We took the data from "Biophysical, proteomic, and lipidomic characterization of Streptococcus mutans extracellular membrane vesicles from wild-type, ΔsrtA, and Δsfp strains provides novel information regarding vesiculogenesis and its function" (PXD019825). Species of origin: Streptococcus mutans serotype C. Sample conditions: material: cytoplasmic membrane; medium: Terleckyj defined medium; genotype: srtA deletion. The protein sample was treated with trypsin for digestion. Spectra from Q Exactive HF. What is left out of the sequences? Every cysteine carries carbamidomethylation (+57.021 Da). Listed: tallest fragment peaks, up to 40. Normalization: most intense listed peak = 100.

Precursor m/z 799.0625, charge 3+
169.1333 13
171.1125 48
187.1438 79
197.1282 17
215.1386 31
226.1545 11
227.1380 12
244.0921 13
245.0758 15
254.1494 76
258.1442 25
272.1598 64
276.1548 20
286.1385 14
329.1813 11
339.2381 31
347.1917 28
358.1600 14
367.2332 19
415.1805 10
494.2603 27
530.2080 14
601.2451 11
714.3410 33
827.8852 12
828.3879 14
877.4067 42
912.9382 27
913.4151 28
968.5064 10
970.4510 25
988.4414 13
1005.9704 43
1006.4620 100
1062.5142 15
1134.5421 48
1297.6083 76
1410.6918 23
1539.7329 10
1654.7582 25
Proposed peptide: GLTLADGIDEIYKEYGYFAEK (confidence 99%)
Mods: none
Molecular formula: C111H163N23O36
Matched intensity: 80%
Source protein: Phosphoglucomutase (IGS65_002860, A0AAX1K4R5)
Residues: 437-457
Species: Streptococcus mutans
Identified fragments:
276.1548,y2
347.1917,y3
494.2603,y4
714.3410,y6
877.4067,y7
1134.5421,y9
1297.6083,y10
1410.6918,y11
1539.7329,y12
1654.7582,y13
827.8852,y13^2
912.9382,y15^2
970.4510,y16^2
1005.9704,y17^2
1062.5142,y18^2
171.1125,b2
272.1598,b3
258.1442,y2-H2O
329.1813,y3-H2O
988.4414,y8-H2O
254.1494,b3-H2O
367.2332,b4-H2O
187.1438,internal LT-CO
197.1282,internal LT-H2O
215.1386,internal LT
244.0921,internal ADG
245.0758,internal DE
286.1385,internal DGI
358.1600,internal IDE
415.1805,internal GIDE
828.3879,y13^2 iso1